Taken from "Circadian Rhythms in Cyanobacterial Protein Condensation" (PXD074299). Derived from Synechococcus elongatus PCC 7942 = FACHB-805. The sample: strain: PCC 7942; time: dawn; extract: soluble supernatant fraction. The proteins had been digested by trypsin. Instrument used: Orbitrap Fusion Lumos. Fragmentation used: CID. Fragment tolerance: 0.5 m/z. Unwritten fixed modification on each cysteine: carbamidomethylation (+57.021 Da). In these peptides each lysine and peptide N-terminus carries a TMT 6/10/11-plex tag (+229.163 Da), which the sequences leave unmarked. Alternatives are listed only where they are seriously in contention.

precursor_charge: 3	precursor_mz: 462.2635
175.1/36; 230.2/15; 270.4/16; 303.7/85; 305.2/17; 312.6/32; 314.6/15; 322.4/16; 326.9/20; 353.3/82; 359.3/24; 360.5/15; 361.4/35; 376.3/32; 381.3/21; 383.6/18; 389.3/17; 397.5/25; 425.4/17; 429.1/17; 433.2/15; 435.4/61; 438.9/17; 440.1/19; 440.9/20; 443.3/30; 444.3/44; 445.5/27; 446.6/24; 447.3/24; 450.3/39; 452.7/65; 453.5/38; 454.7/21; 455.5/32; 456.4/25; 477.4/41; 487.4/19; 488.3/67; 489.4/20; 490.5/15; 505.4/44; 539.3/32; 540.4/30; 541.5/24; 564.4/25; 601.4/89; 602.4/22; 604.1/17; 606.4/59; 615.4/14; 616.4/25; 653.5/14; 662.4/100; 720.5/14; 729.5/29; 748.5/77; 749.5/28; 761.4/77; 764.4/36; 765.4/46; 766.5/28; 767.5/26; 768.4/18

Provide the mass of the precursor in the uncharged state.
Neutral mass: 1383.769 Da; formula: (m/z − 1.00728) × 3.

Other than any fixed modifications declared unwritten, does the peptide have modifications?
Modifications to report: none.

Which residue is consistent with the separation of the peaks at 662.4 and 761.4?
The spacing of 99.0 matches valine (V), whose residue mass is 99.1.

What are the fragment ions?
376.3 -> y(1), 477.4 -> y(2), 359.3 -> b(1), 662.4 -> b(4), 761.4 -> b(5), 381.3 -> b(5)++, 505.4 -> b(7)++

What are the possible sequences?
ESTDVFTK 0.98

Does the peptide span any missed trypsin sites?
None were missed.

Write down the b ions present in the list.
b1, b4, b5 and b7.